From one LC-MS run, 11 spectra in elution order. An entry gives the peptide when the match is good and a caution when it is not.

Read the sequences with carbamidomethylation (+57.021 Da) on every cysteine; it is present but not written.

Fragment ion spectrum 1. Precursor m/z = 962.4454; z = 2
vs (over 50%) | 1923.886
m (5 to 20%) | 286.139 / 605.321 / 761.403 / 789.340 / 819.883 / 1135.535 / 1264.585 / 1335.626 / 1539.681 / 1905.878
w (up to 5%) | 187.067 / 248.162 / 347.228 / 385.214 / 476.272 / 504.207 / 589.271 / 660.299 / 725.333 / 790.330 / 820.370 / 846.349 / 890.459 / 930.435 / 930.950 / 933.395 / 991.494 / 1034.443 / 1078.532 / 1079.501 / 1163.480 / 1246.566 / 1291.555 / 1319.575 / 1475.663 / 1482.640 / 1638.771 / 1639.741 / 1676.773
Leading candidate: DAVVGM[+15.9949]AEGSTEGVEEVTK
Estimated probability: 99%
Not ruled out: none close
Modifications: oxidation on M6; Formula: C78H130N20O34S; Explained intensity: 87%; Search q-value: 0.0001; Neutral mass: 1922.876 Da
Annotation: 248.162 y2, 286.139 b3, 347.228 y3, 385.214 b4, 476.272 y4, 589.271 b6, 605.321 y5, 660.299 b7, 761.403 y7, 789.340 b8, 819.883 y16^2, 890.459 y8, 933.395 b10, 991.494 y9, 1034.443 b11, 1078.532 y10, 1135.535 y11, 1163.480 b12, 1246.566 y12-H2O, 1264.585 y12, 1319.575 b14, 1335.626 y13, 1482.640 y14, 1539.681 y15, 1638.771 y16, 1923.886 precursor

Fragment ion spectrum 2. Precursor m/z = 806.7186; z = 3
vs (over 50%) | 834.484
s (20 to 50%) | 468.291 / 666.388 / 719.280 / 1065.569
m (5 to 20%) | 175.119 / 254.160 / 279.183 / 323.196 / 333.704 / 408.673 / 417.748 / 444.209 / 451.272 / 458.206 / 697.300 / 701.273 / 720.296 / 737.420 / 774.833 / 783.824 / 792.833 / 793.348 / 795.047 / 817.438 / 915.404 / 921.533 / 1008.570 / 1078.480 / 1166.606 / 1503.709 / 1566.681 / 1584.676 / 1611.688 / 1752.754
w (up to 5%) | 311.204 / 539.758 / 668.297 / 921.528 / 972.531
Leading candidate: RPS[+79.9663]PSNPVYSSTGSSPAPTPPVR
Estimated probability: 90%
Not ruled out: RPSPS[+79.9663]NPVYSSTGSSPAPTPPVR (confidence 5%)
The peaks do not settle the modification site.
Modifications: phosphorylation on S3; Formula: C101H161N30O37P; Explained intensity: 81%; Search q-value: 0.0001; Neutral mass: 2417.134 Da
Annotation for the leading candidate: 175.119 y1, 254.160 b2, 333.704 y6^2, 408.673 b7^2, 417.748 y8^2, 451.272 y4-NH3, 458.206 b8^2, 468.291 y4, 666.388 y6, 668.297 b12-H2O^2, 697.300 b13-NH3^2, 701.273 b6-H2O, 719.280 b6, 737.420 y7, 783.824 b15-H2O^2, 792.833 b15^2, 817.438 b8-H3PO4, 834.484 y8, 915.404 b8, 921.528 y9, 1065.569 y11, 1078.480 b9, 1166.606 y12, 1566.681 b15-H2O, 1584.676 b15, 1752.754 b17

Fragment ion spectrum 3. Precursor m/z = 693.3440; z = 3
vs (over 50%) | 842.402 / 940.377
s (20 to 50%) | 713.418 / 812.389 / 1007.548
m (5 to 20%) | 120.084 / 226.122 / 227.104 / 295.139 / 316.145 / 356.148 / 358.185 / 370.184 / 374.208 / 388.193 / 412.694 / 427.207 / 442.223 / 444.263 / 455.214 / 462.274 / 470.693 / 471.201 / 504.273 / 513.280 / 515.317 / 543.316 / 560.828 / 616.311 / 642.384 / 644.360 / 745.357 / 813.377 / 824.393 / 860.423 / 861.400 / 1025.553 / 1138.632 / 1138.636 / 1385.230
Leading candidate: KVSEVVAPQSIPEEVS[+79.9663]SGR
Estimated probability: 50%
Not ruled out: KVSEVVAPQSIPEEVSS[+79.9663]GR (confidence 40%)
The peaks do not settle the modification site.
Neutral mass: 2077.010 Da
Annotation for the leading candidate: 227.104 PE internal, 388.193 y4-H3PO4, 455.214 PEEV internal, 470.693 y8^2, 504.273 b10-H2O^2, 513.280 b10^2, 515.317 a5, 543.316 b5, 560.828 b11-H2O^2, 616.311 y6-H3PO4, 642.384 b6, 713.418 b7, 745.357 y7-H3PO4, 842.402 y8-H3PO4, 940.377 y8, 1007.548 b10-H2O, 1025.553 b10, 1138.636 b11

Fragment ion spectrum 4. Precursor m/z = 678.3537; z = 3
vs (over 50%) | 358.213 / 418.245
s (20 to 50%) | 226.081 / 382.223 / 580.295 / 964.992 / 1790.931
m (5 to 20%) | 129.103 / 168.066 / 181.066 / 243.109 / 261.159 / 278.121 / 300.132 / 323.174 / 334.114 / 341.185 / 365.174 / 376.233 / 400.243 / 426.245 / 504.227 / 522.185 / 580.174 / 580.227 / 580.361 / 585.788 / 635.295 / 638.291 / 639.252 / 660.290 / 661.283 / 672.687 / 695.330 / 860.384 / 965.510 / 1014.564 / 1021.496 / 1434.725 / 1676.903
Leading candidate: NQNGQLGLGHTEDVLVPNK
Estimated probability: 90%
Not ruled out: none close
Modifications: none; Formula: C86H141N27O30; Explained intensity: 34%; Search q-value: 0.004; Neutral mass: 2032.039 Da
Annotation: 129.103 y1-H2O, 226.081 b2-NH3, 243.109 b2, 261.159 y2, 300.132 QNG internal, 341.185 y3-NH3, 358.213 y3, 638.291 b6-NH3, 672.687 precursor-NH3^3, 1014.564 y9, 1676.903 y16, 1790.931 y17

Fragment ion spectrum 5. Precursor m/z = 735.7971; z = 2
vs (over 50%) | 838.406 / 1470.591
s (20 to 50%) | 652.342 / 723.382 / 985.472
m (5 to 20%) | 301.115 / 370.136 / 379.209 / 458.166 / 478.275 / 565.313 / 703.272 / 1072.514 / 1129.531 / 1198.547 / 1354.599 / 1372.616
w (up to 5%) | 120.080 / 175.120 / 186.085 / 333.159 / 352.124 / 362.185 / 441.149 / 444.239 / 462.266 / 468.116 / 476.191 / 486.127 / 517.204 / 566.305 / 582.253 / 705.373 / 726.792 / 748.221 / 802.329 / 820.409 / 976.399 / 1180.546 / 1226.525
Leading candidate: SSS[+79.9663]GSFDASSVGFR
Estimated probability: 75%
Not ruled out: SS[+79.9663]SGSFDASSVGFR (confidence 15%); S[+79.9663]SSGSFDASSVGFR (confidence 5%)
The peaks do not settle the modification site.
Neutral mass: 1469.580 Da
Annotation for the leading candidate: 120.080 immonium F, 175.120 y1, 301.115 b4-H3PO4, 362.185 y3-NH3, 379.209 y3, 468.116 b5-H2O, 478.275 y4, 486.127 b5, 565.313 y5, 652.342 y6, 705.373 y7-H2O, 723.382 y7, 726.792 precursor-H2O^2, 748.221 b7, 820.409 y8-H2O, 838.406 y8, 985.472 y9, 1072.514 y10, 1129.531 y11, 1198.547 y12-H3PO4, 1470.591 precursor

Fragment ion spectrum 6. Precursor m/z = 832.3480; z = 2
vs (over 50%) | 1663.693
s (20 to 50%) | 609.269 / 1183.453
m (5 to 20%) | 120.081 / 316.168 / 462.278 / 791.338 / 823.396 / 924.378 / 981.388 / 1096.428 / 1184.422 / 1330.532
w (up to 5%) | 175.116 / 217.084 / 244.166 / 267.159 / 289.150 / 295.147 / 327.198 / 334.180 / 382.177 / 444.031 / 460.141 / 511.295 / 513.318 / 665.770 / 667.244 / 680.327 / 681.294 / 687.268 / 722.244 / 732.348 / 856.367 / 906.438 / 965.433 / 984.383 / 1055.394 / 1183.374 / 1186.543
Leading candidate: VSFFSDGDEAPST[+79.9663]PK
Estimated probability: 75%
Not ruled out: VSFFSDGDEAPS[+79.9663]TPK (confidence 25%)
The peaks do not settle the modification site.
Neutral mass: 1662.681 Da
Annotation for the leading candidate: 120.081 immonium F, 244.166 y2, 295.147 FF internal, 316.168 b3-H2O, 327.198 y3-H3PO4, 334.180 b3, 382.177 SFF internal, 511.295 y5-H3PO4, 609.269 y5, 665.770 y12^2, 791.338 y7-H2O, 924.378 y8, 981.388 y9, 984.383 b9, 1096.428 y10, 1183.453 y11, 1330.532 y12, 1663.693 precursor

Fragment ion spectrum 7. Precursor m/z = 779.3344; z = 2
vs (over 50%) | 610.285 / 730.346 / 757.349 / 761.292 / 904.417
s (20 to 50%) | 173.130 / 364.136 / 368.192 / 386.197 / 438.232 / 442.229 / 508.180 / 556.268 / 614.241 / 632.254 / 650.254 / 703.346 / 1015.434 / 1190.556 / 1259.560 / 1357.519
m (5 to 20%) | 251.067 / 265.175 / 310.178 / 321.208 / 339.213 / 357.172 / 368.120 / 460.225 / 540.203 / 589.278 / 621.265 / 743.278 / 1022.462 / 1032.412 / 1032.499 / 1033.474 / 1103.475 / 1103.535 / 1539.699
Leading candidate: S[+79.9663]ISSAQFFGDQYK
Estimated probability: 75%
Not ruled out: SIS[+79.9663]SAQFFGDQYK (confidence 25%)
The peaks do not settle the modification site.
Neutral mass: 1556.654 Da
Annotation for the leading candidate: 310.178 y2, 357.172 b4-H3PO4, 368.120 b3, 438.232 y3, 508.180 b5-H2O, 556.268 b6-H3PO4, 610.285 y5, 703.346 b7-H3PO4, 730.346 precursor-H3PO4^2, 757.349 y6, 904.417 y7, 1015.434 y8-NH3, 1022.462 b10-H3PO4, 1032.499 y8, 1103.535 y9, 1190.556 y10, 1259.560 y11-H2O

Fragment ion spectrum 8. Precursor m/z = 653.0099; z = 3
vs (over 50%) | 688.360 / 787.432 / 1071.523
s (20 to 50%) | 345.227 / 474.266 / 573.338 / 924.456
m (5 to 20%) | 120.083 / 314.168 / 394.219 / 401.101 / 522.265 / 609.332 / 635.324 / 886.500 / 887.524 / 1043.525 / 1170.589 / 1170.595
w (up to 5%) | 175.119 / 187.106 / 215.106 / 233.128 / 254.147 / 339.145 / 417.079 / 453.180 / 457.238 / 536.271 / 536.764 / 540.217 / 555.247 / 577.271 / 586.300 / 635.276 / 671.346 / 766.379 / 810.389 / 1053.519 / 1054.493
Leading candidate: GTILSHNSGGFVVDVEGLR
Estimated probability: 99%
Not ruled out: none close
Modifications: none; Formula: C85H137N25O28; Explained intensity: 82%; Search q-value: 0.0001; Neutral mass: 1956.008 Da
Annotation: 120.083 immonium F, 175.119 y1, 254.147 b3-H2O, 314.168 VVD internal, 345.227 y3, 394.219 y7^2, 457.238 y4-NH3, 474.266 y4, 536.271 b11^2, 573.338 y5, 609.332 b6, 671.346 y6-NH3, 688.360 y6, 787.432 y7, 886.500 y8, 924.456 b10, 1043.525 a11, 1053.519 b11-H2O, 1054.493 b11-NH3, 1071.523 b11, 1170.589 b12

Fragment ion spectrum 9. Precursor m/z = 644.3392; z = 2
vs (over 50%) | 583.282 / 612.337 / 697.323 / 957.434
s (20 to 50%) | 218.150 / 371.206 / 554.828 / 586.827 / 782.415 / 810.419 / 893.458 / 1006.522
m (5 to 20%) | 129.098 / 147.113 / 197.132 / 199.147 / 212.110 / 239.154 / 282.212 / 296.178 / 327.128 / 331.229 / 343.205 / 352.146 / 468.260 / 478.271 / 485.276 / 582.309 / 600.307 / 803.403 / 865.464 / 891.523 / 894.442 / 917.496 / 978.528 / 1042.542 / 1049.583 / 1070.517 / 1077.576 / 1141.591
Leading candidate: DVRPDNIM[+15.9949]IAK
Estimated probability: 99%
Not ruled out: none close
Modifications: oxidation on M8; Formula: C54H94N16O18S; Explained intensity: 70%; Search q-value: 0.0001; Neutral mass: 1286.664 Da
Annotation: 147.113 y1, 218.150 y2, 296.178 y5^2, 327.128 PDN internal, 331.229 y3, 343.205 a3, 371.206 b3, 468.260 b4, 478.271 y4, 554.828 y10-CH4SO^2, 583.282 b5, 586.827 y10^2, 612.337 precursor-CH4SO^2, 697.323 b6, 782.415 a7, 803.403 y7-NH3, 810.419 b7, 957.434 b8, 1070.517 b9

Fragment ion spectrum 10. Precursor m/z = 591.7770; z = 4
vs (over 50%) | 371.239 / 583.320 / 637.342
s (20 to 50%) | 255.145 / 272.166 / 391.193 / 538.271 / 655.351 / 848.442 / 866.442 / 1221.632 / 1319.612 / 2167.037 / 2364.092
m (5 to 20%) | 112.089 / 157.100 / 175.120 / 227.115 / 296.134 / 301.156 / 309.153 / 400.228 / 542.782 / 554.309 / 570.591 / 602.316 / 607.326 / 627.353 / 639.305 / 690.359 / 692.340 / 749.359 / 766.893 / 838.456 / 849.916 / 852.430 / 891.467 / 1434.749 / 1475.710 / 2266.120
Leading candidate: VGSRPGT[+79.9663]PGGVSSRPQT[+79.9663]PDVPR
Estimated probability: 60%
Not ruled out: VGSRPGTPGGVS[+79.9663]SRPQT[+79.9663]PDVPR (confidence 15%); VGSRPGTPGGVSS[+79.9663]RPQT[+79.9663]PDVPR (confidence 15%)
The peaks do not settle the modification site.
Neutral mass: 2363.079 Da
Annotation for the leading candidate: 112.089 immonium R-NH3, 175.120 y1, 255.145 y2-NH3, 371.239 y3, 400.228 b4, 554.309 b6, 583.320 y5, 637.342 b7-H3PO4, 848.442 b10-H3PO4, 891.467 y8-H3PO4, 1221.632 y11-H3PO4, 1319.612 y11, 1434.749 y14-H3PO4, 1475.710 y13, 2167.037 y21-H3PO4, 2364.092 precursor

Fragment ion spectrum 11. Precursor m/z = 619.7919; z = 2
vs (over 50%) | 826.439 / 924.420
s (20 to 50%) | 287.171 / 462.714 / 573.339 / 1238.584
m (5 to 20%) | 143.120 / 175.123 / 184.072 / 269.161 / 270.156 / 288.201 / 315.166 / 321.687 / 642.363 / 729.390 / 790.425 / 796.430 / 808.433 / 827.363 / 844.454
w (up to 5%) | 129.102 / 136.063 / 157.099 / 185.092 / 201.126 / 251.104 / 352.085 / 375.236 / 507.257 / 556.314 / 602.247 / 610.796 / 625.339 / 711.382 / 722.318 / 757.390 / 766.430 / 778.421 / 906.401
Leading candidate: GSGIPSS[+79.9663]PTSIR
Estimated probability: 98%
Not ruled out: none close
Modifications: phosphorylation on S7; Formula: C48H84N15O21P; Explained intensity: 75%; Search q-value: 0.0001; Neutral mass: 1237.569 Da
Annotation: 157.099 PS-CO internal, 184.072 b3-H2O, 185.092 PS internal, 287.171 a4, 288.201 y2, 315.166 b4, 321.687 y6-H3PO4^2, 375.236 y3, 462.714 y8^2, 556.314 y5-NH3, 573.339 y5, 610.796 precursor-H2O^2, 642.363 y6-H3PO4, 722.318 y6-H2O, 729.390 y7-H3PO4, 826.439 y8-H3PO4, 827.363 y7, 906.401 y8-H2O, 924.420 y8, 1238.584 precursor

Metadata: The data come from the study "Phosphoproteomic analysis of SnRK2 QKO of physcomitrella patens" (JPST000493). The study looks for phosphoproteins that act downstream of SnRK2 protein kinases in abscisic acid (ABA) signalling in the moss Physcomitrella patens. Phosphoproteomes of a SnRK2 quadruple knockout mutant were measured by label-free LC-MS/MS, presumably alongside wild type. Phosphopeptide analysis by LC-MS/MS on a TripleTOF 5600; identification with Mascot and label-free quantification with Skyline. Sample details: organism: Physcomitrella patens. The proteins had been digested by trypsin. Note that the instrument was TripleTOF 5600.